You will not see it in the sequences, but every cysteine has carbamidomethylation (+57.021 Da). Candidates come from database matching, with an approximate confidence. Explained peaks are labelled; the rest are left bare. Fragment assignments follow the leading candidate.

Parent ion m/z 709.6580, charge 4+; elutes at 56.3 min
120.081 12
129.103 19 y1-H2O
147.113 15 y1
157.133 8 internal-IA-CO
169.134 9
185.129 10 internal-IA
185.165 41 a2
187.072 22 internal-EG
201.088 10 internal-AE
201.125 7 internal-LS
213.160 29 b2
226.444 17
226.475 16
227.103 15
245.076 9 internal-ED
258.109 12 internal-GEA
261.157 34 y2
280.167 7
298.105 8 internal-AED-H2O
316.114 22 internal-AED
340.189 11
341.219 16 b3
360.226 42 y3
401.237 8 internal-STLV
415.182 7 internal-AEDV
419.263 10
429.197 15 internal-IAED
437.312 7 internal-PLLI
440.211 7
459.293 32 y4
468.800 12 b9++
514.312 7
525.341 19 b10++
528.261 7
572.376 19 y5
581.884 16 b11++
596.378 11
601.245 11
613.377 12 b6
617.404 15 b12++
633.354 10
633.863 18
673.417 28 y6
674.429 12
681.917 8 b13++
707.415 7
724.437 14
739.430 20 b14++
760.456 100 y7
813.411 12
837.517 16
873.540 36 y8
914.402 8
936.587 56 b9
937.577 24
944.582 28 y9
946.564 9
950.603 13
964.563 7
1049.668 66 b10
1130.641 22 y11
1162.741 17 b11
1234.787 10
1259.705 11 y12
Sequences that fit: {"VIQSGKPLLIIAEDVEGEALSTLVVNK": "99%"}
Monoisotopic mass: 2834.6005 Da; Explained intensity: 74%; Neutral mass: 2834.603 Da

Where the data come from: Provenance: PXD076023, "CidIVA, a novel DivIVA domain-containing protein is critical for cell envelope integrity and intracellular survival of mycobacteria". The sample: organism: Mycobacterium smegmatis; material: cell lysate immunoprecipitate; treatment: anti-FLAG pull-down; time: 12 h growth. Proteins were subjected to digestion with trypsin. The instrument in this experiment was orbitrap; ions were fragmented by HCD.